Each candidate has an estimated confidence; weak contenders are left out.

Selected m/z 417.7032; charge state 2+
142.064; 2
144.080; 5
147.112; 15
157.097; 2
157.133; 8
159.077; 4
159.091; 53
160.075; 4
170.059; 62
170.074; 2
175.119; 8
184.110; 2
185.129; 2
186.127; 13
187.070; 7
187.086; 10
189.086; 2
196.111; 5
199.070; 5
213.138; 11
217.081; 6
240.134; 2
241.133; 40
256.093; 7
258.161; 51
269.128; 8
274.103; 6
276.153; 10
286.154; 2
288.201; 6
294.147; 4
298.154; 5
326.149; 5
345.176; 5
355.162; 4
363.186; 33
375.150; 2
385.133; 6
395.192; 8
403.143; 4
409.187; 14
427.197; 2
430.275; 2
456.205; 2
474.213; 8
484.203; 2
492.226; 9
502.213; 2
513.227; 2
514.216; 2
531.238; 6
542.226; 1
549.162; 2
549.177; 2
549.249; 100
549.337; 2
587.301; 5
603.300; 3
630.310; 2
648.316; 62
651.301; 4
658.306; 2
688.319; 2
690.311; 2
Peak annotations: {"147.112": "y1", "157.097": "internal VG", "159.077": "internal GE-CO", "159.091": "imm(W)", "187.070": "internal GE", "189.086": "internal ES-CO", "199.070": "internal ES-H2O", "217.081": "internal ES", "256.093": "internal GES-H2O", "258.161": "a2", "274.103": "internal GES", "276.153": "y2", "286.154": "b2", "345.176": "y3-H2O", "363.186": "y3", "403.143": "internal GESE", "409.187": "parent-NH3²⁺", "474.213": "y4-H2O", "492.226": "y4", "531.238": "y5-H2O", "549.249": "y5", "630.310": "y6-H2O", "648.316": "y6"}
Possible identities:
* WVGESEK | 99%
Modifications: none; Elemental formula: C37H55N9O13; Monoisotopic mass: 833.3919 Da; Precursor mass error: -0.1 ppm; Explained intensity: 61%; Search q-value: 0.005

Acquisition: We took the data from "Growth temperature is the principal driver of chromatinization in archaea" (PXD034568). Digestion enzyme: trypsin. Spectra were acquired by HCD fragmentation; the instrument was Q Exactive.